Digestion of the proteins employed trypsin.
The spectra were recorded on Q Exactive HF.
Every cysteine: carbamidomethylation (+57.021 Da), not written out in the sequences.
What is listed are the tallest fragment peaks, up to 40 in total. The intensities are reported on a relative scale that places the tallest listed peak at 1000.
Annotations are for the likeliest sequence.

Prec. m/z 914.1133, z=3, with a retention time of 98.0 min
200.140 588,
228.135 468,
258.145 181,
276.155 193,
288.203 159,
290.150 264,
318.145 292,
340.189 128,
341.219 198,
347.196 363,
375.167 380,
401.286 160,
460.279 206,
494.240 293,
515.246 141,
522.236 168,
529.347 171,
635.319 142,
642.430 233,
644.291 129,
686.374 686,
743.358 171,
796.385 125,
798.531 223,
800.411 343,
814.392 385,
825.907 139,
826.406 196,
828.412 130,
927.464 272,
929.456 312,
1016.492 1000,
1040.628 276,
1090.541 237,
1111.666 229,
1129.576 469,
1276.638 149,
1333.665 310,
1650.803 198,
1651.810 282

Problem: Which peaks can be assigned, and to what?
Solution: 258.145 [y2-H2O], 276.155 [y2], 318.145 [YPG internal], 340.189 [PEL internal], 347.196 [y3], 375.167 [PGYG internal], 460.279 [y4], 522.236 [PGYGF internal], 635.319 [PGYGFL internal], 686.374 [y6], 743.358 [b8], 796.385 [b9-H2O], 800.411 [y7], 814.392 [b9], 825.907 [y15 2+], 826.406 [y15 2+ M+1], 927.464 [b10], 929.456 [y8], 1016.492 [y9], 1090.541 [b11], 1129.576 [y10], 1276.638 [y11], 1333.665 [y12], 1650.803 [y15], 1651.810 [y15 M+1]

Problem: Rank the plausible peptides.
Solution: VALESGADAIYPGYGFLSENPELAEK (secure)
Likely also present: NILSQAGTAM[Oxidation]LAQANQANQGVLQLLR, 3+, precursor 913.83. Ions: 228.135 [b2], 288.203 [y2], 341.219 [b3], 401.286 [y3], 529.347 [y4], 642.430 [y5], 1040.628 [y9], 1111.666 [y10]